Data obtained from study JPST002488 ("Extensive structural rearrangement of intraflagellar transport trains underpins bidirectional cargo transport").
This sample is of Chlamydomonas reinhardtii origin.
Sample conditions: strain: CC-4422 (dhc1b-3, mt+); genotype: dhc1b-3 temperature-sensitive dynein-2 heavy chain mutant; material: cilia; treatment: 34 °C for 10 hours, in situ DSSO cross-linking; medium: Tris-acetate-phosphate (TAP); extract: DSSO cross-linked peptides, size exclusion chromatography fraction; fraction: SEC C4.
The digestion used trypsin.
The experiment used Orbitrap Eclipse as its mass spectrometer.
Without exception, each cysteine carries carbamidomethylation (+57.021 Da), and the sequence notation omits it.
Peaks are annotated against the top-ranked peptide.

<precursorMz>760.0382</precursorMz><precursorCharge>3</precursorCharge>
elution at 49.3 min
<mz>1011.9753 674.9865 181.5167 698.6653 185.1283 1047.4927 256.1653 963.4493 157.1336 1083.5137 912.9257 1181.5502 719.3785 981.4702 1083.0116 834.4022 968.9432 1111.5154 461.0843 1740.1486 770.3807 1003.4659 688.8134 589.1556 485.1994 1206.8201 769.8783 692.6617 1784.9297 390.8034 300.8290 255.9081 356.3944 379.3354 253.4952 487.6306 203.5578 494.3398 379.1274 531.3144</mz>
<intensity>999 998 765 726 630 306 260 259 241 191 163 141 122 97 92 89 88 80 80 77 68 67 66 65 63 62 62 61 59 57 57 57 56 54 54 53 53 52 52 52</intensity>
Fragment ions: y7 = 719.3785; y8 +D = 834.4022; y9 +F = 981.4702; y11 +AE = 1181.5502; y15++ = 769.8783; y18++ +GND = 912.9257; y19++ +T = 963.4493; y20++ +P = 1011.9753; y20+++ = 674.9865; y21++ +A = 1047.4927; y21+++ = 698.6653; y22++ +A = 1083.0116; b2 +LA = 185.1283; b3 +A = 256.1653; y20-NH3++ = 1003.4659; a2 = 157.1336; PTGND internal = 485.1994; y15++ M+1 = 770.3807; y22++ M+1 = 1083.5137
Leading candidate: LAAPTGNDGATKAEFDAMVEAAK
Estimated probability: 90%
Also possible: none
Modified residues: none; Monoisotopic mass: 2277.0947 Da; Explained intensity: 74%; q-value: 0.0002; Protein: Nucleoside diphosphate kinase 6 (CHLRE_16g654300v5, Q69B19); Taxon: Chlamydomonas reinhardtii; Neutral mass: 2277.093 Da; Order not fixed by the main ion series: G6-D8, G9-K12, A13-E14, A17-K23